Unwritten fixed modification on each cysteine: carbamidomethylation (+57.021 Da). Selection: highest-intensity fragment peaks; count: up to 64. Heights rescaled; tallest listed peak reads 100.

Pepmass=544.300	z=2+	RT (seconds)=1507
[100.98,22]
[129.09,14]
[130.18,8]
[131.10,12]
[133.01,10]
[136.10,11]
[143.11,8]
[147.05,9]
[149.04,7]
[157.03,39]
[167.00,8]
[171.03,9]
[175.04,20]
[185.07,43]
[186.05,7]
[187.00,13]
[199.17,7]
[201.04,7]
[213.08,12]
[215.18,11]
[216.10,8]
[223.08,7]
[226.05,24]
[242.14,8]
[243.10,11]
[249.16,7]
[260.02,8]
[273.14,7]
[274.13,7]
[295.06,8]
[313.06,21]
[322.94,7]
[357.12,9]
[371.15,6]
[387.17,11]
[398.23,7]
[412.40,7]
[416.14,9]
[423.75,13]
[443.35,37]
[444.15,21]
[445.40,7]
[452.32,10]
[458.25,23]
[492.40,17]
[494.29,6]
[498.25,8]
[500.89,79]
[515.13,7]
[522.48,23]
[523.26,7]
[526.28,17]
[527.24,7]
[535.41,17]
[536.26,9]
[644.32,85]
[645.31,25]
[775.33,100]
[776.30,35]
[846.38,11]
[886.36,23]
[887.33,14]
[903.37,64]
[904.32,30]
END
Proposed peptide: SPGAMERVLK
Conf.: secure
Calculated mass: 1086.5856 Da | Share of listed intensity explained: 63% | Bonds covered: 7 of 9 | From protein: Focal adhesion kinase 1 (PTK2, Q05397) | Protein positions: 29-38 | Neutral mass: 1086.585 Da
Interpreted peaks:
147.05: y1+
260.02: y2+
644.32: y5+
775.33: y6+
846.38: y7+
423.75: y7++
903.37: y8+
452.32: y8++
500.89: y9++
185.07: b2+
313.06: b4+
129.09: y1-H2O+
243.10: y2-NH3+
498.25: y4-NH3+
886.36: y8-NH3+
443.35: y8-H2O++
167.00: b2-H2O+
295.06: b4-H2O+
157.03: a2+
416.14: a5+
535.41: p-H2O++
645.31: y5+ M+1
776.30: y6+ M+1
887.33: y8-NH3+ M+1
904.32: y8+ M+1

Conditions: Sample source (organism): Homo sapiens. The sample: material: frozen kidney biopsy tissue; extract: IgG co-immunoprecipitation (protein G beads). Protease for the digest: trypsin. The instrument in this experiment was Orbitrap Fusion Lumos. The fragment scans are low resolution (about ±0.5 m/z).